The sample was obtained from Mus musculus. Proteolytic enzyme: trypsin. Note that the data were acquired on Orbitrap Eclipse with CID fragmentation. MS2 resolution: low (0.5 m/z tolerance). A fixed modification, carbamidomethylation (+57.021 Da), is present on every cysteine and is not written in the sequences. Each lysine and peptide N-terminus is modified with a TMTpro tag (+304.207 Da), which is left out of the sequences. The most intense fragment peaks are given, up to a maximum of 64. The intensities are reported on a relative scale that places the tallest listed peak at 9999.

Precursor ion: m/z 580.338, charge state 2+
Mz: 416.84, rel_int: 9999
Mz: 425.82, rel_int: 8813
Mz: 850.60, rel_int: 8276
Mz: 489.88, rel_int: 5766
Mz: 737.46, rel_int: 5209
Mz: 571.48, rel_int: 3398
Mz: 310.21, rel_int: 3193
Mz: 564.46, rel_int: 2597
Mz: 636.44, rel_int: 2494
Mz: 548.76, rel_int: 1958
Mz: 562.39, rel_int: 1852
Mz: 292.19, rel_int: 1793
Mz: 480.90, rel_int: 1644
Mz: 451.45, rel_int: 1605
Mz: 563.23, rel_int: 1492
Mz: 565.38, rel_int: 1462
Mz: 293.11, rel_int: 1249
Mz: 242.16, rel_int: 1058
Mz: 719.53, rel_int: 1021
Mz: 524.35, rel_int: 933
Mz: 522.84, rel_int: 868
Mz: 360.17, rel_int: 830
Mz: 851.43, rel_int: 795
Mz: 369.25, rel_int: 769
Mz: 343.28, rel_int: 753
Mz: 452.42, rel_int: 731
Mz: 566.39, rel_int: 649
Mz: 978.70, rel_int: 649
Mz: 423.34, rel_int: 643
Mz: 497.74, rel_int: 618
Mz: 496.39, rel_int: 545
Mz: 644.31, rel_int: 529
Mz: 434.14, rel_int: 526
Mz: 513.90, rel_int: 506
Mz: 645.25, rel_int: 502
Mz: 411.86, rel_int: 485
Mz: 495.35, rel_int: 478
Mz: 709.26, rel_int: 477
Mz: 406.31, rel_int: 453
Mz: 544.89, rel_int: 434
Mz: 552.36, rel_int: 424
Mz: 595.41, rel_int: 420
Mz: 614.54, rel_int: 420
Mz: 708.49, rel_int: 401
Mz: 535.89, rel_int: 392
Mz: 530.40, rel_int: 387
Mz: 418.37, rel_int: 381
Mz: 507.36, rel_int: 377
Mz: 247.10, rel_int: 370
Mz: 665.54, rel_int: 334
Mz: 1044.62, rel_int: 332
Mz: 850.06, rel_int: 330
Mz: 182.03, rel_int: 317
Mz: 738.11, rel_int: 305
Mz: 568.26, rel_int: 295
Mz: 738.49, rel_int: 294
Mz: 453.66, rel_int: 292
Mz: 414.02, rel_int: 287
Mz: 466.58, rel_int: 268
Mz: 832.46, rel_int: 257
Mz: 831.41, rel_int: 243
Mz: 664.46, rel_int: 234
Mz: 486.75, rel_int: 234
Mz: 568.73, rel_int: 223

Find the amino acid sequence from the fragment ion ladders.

At charge 2+, a precursor m/z of 580.338 gives a neutral mass of 1158.661 Da.

y ions read from the C-terminal end; the starting point is water plus a proton (19.018):
y1 182.03: +163.01 = Y
y2 310.21: +128.18 = Q
y3 423.34: +113.13 = L/I
y4 524.35: +101.01 = T
y5 595.41: +71.06 = A
y6 708.49: +113.08 = L/I
Mass difference, last y ion to MH+: 451.18 = F with the terminal +304.21

b-ion ladder, read starting at the N-terminus, from a single proton (1.007):
b2 565.38: +564.37 = possibly E + M, or F + L/I, or L/I + M(+15.99), or P + Y, after taking off the terminal +304.21 (order not shown)
b3 636.44: +71.06 = A
b4 737.46: +101.02 = T
b5 850.60: +113.14 = L/I
b6 978.70: +128.10 = Q
Delta (MH+ - H2O - last b): 162.96 = Y

matched_peptide = FIATLQY; calculated_mass = 1158.661 Da. The steps do not tell L from I, so the letters chosen there are not shown by the ladders.

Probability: 99%
Peak assignments:
850.60 → b5
737.46 → b4
571.48 → prec-H2O^2
310.21 → y2
636.44 → b3
292.19 → y2-H2O
565.38 → b2
719.53 → b4-H2O
524.35 → y4
851.43 → b5+i
566.39 → b2+i
978.70 → b6
423.34 → y3
406.31 → y3-NH3
595.41 → y5
708.49 → y6
507.36 → y4-NH3
182.03 → y1